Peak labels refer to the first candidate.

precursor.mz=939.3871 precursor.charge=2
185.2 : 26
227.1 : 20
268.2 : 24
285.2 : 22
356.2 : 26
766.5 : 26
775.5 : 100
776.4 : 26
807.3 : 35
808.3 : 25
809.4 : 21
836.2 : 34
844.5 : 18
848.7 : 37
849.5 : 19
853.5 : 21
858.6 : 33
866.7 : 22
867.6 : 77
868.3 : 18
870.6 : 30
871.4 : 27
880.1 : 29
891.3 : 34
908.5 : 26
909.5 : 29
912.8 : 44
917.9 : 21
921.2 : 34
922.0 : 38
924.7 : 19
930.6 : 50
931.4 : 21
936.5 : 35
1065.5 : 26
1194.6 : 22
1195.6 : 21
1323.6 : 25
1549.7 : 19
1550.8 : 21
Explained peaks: 807.3 [y9] | 936.5 [y10 +E] | 1065.5 [y11 +E] | 1194.6 [y12 +E] | 1323.6 [y13 +E] | 1549.7 [y15 +PE] | 775.5 [y15++] | 867.6 [y17++ +PS] | 766.5 [y15-H2O++] | 858.6 [y17-H2O++] | 930.6 [precursor-H2O++] | 1550.8 [y15 iso1]
Ranked matches: {"GSPSPEEEEEGSGEGASSR": "90%"}
PTMs: none | Formula: C72H112N22O37 | Calculated mass: 1876.7559 Da | Precursor mass error: +2.0 ppm | Cleavages seen: 7 of 18 | Neutral mass: 1876.760 Da | Specificity: one end was not made by the enzyme

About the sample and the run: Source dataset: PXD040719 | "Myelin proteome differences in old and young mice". Organism of origin: Mus musculus. Protein cleavage by trypsin. These are HCD spectra acquired on Orbitrap Fusion Lumos. The fragment scans are low resolution (about ±0.5 m/z).